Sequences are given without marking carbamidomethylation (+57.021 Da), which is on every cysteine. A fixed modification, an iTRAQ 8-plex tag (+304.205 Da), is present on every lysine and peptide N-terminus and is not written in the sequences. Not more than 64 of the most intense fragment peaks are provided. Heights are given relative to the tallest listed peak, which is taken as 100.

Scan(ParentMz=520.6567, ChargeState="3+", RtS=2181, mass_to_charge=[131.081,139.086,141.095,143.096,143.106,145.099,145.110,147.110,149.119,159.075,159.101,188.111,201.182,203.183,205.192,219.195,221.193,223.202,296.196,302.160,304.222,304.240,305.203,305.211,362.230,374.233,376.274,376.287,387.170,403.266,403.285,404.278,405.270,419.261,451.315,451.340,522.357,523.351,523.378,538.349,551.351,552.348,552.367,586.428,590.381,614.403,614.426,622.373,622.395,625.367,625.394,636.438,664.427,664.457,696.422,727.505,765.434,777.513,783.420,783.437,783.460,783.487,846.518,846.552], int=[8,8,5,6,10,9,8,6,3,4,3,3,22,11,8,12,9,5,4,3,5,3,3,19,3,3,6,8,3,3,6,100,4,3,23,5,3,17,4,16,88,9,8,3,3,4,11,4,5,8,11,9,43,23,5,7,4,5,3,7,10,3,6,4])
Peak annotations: 451.315 = y1+; 538.349 = y2+; 625.394 = y3+; 696.422 = y4+; 783.460 = y5+; 404.278 = b1+; 551.351 = b2+; 664.427 = b3+; 777.513 = b4+; 765.434 = y5-H2O+; 846.552 = b5-H2O+; 376.287 = a1+; 523.351 = a2+; 636.438 = a3+; 131.081 = SA-CO internal; 159.075 = SA internal; 305.211 = whole tag
What it could be:
#1 VFLISASSK	0.99
Mods: only the fixed ones
Chemical formula: C58[13C]14H122N16[15N]2O19
Theoretical neutral mass: 1558.9544 Da
Explained intensity: 56%
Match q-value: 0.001
Protein match: RanBD1 domain-containing protein (RANBP3, A0ABI7ZWW3)
Position in protein: 507-515
Species: Felis catus

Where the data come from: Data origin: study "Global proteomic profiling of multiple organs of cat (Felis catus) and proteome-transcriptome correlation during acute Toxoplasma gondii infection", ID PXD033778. The sample was taken from Felis catus. Conditions of this sample: time: 7 days post-infection. Enzyme used for proteolysis: trypsin. Tandem mass spectra were obtained on TripleTOF 5600.